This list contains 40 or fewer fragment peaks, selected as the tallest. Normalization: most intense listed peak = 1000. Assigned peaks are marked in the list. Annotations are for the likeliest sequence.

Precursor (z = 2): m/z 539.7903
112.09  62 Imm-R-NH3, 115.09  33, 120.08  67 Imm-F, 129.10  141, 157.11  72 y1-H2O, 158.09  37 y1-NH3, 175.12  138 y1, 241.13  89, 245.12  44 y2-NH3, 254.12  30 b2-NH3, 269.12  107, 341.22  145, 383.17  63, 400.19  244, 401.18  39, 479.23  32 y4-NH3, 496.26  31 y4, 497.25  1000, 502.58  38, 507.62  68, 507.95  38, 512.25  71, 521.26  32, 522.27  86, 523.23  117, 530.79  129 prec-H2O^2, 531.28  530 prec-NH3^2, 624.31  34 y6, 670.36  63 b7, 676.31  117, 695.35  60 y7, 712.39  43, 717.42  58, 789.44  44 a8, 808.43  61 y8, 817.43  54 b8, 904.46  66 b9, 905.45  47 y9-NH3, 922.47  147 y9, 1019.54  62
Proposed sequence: RNIAAGSFSR
Match probability: 0.99
Monoisotopic mass: 1077.5679 Da
Precursor error: -1.8 ppm
Intensity explained: 40%
Bond coverage: 8 of 9
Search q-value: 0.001
Protein: Phosphoribosylaminoimidazole-succinocarboxamide synthase (purC, B2UP00)
Location: 91-100
Neutral mass: 1077.566 Da
Cleavage: one end was not made by the enzyme
Residues the ladder does not order: A5-G6

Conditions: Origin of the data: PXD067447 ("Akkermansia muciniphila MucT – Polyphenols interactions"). Sample organism: Akkermansia muciniphila ATCC BAA-835. The protease here was trypsin. Acquisition details: instrument Orbitrap Exploris 480, fragmentation HCD.